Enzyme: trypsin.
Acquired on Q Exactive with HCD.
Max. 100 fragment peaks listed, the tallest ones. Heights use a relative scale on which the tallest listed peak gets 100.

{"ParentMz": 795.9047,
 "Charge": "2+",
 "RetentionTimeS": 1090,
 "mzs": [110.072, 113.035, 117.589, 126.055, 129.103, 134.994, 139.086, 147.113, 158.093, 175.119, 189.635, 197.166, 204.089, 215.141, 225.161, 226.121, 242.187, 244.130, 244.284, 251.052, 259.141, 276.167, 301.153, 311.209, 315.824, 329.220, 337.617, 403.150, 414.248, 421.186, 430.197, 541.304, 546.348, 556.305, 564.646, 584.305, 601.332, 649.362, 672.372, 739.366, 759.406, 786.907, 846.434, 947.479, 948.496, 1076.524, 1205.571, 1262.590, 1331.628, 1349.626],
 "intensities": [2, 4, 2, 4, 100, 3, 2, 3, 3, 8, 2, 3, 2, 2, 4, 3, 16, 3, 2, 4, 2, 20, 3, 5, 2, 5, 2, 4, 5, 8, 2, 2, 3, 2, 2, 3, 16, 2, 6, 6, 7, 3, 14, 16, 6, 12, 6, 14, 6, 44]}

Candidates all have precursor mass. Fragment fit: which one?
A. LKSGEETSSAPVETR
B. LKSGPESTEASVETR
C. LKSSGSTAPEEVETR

A: LKSGEETSSAPVETR. Counting the matched b and y ions gives 14 for A, 8 for B and 7 for C.

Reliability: 99%
Explained peaks: {"175.12": "y1", "276.17": "y2", "601.33": "y5", "672.37": "y6", "759.41": "y7", "846.43": "y8", "947.48": "y9", "1076.52": "y10", "1205.57": "y11", "1262.59": "y12", "1349.63": "y13", "739.37": "y14++", "242.19": "b2", "329.22": "b3", "158.09": "y1-NH3", "259.14": "y2-NH3", "584.31": "y5-NH3", "225.16": "b2-NH3", "311.21": "b3-H2O", "786.91": "precursor-H2O++", "403.15": "internal-SGEE"}